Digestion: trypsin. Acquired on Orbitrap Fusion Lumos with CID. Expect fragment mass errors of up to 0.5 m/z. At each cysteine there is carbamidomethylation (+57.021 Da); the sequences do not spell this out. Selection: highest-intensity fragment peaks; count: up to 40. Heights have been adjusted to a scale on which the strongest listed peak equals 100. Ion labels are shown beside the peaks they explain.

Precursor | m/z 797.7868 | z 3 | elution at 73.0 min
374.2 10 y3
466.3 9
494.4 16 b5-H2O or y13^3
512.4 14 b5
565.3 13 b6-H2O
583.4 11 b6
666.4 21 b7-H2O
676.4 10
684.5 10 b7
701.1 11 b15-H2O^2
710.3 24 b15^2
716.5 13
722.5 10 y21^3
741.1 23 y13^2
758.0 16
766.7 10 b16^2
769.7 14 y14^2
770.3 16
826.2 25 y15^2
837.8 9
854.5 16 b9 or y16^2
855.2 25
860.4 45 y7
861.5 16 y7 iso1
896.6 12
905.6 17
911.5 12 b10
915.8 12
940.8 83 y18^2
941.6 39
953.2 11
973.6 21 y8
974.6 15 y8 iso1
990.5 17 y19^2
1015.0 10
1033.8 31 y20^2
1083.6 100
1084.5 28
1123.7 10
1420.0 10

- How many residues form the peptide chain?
  Residue count: 23.

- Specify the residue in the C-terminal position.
  The residue is lysine (K).

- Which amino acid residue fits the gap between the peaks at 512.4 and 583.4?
  The gap equals 71.0 and corresponds to alanine (A), which has a residue mass of 71.0.

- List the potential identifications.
  LIVSVATGIGGLHSLLGQWDVQK, confident

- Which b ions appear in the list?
  b5, b6, b7, b10, b15 and b16.